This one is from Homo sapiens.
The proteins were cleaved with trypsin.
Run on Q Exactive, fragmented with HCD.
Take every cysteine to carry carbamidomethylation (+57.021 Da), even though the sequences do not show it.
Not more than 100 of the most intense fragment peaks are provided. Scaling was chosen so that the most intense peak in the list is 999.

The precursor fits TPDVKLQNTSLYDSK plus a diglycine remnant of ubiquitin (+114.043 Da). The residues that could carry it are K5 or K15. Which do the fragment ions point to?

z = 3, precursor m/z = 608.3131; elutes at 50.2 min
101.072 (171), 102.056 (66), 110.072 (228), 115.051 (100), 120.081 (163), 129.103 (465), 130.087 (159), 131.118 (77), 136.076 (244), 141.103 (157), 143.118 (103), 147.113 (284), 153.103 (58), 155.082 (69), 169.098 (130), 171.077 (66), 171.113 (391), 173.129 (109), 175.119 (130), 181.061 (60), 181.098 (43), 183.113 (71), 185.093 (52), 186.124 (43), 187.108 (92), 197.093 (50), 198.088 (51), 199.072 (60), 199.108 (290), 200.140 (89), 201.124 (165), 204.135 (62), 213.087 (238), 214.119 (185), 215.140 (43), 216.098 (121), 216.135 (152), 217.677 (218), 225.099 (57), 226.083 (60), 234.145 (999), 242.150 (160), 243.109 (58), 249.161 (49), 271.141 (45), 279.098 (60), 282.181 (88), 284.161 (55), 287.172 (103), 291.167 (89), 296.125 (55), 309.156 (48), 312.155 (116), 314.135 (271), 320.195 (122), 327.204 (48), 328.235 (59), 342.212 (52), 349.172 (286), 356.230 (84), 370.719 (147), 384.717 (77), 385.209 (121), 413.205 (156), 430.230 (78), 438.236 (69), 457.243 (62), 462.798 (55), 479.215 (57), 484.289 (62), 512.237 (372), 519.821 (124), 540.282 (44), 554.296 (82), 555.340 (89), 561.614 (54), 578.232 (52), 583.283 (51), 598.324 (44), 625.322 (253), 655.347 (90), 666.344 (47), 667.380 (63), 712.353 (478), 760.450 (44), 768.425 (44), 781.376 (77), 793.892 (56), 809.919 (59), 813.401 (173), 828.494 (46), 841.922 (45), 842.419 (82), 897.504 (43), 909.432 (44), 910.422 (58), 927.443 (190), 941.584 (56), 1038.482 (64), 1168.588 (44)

A modification at K5 accounts for y2+ at 234.145, y3+ at 349.172 and y6+ at 712.353, whereas one at K15 does not. The site turns out to be K5: TPDVK(+114.04)LQNTSLYDSK.

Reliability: high
Ions assigned: 234.145: y2+, 712.353: y6+, 129.103: y1-H2O+, 171.113: a2+, 512.237: y4+, 199.108: b2+, 349.172: y3+, 147.113: y1+, 314.135: b3+, 625.322: y5+, 136.076: Y immonium, 213.087: internal PD, 927.443: y8+, 813.401: y7+, 101.072: Q immonium, 201.124: internal SL, 242.150: internal LQ, 130.087: y1-NH3+, 413.205: b4+, 216.135: y2-H2O+, 385.209: a4+, 216.098: internal NT, 312.155: internal PDV, 173.129: internal SL-CO, 655.347: b5+, 356.230: internal K(+114.04)L, 554.296: internal PDVK(+114.04), 384.717: b6++, 183.113: internal SL-H2O, 1038.482: y9-NH3+, 667.380: internal PDVK(+114.04)L, 457.243: internal DVK(+114.04), 484.289: internal K(+114.04)LQ, 279.098: internal YD, 328.235: internal K(+114.04)L-CO, 910.422: y8-NH3+, 243.109: internal QN, 479.215: internal SLYD, 296.125: b3-H2O+, 342.212: internal VK(+114.04), 185.093: internal PD-CO, 198.088: internal NT-H2O, 1168.588: y10+, 768.425: b6+, 909.432: y8-H2O+, 181.098: b2-H2O+